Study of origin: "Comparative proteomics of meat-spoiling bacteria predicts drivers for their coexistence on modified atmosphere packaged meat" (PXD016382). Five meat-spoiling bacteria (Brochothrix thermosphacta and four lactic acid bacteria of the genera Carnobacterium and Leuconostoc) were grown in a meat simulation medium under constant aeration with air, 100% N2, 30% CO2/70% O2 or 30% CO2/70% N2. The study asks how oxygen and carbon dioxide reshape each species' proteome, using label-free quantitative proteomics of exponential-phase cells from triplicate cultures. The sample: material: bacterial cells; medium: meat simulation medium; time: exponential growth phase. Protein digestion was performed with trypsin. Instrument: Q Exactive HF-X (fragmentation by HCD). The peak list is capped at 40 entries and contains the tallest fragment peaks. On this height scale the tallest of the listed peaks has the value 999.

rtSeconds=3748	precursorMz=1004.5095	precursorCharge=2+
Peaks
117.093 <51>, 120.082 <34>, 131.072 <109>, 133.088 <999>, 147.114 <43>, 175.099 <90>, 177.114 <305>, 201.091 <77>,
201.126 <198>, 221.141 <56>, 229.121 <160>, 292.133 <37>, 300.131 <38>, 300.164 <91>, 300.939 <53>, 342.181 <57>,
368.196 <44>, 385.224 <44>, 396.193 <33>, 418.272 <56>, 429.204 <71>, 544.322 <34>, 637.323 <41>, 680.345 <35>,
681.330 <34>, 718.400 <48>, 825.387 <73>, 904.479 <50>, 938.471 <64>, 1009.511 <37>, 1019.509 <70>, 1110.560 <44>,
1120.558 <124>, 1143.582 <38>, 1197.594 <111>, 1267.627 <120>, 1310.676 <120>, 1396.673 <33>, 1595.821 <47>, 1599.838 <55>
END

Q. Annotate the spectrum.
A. 147.114 y1 +K, 637.323 y6, 825.387 y8 +GM, 938.471 y9 +L, 1009.511 y10 +A, 1110.560 y11 +T, 1197.594 y12 +S, 1310.676 y13 +I, 1595.821 y16 +DGI, 300.131 b4, 396.193 b5-NH3, 680.345 b8-H2O, 681.330 b8-NH3

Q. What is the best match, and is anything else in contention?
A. GANGIDGIISTALGMSSTSQK - 0.90

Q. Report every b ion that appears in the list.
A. b4.